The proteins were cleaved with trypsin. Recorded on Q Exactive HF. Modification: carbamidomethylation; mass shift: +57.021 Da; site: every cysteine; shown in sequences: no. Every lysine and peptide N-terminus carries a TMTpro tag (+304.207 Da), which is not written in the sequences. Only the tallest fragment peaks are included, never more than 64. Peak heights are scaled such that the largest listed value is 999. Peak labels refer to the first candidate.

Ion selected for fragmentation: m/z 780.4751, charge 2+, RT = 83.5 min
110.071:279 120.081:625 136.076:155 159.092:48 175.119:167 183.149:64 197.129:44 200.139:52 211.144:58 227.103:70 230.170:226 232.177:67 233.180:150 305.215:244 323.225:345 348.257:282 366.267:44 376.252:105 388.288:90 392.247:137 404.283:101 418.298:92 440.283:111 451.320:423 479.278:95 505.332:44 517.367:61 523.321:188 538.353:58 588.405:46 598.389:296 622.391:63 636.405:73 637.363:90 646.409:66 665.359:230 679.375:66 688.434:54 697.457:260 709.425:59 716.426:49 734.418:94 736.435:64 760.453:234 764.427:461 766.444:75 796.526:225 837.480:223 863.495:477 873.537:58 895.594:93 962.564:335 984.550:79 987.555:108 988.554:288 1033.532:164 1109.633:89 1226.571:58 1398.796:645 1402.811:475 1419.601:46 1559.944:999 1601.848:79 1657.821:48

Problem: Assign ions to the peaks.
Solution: 451.320: y1+ | 598.389: y2+ | 697.457: y3+ | 796.526: y4+ | 895.594: y5+ | 392.247: b1+ | 479.278: b2+ | 665.359: b3+ | 764.427: b4+ | 863.495: b5+ | 962.564: b6+ | 1109.633: b7+ | 637.363: a3+ | 736.435: a4+ | 1559.944: precursor+ | 120.081: Imm-F | 159.092: Imm-W | 305.215: whole tag

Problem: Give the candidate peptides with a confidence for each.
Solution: SSWVVVFK, probability 99%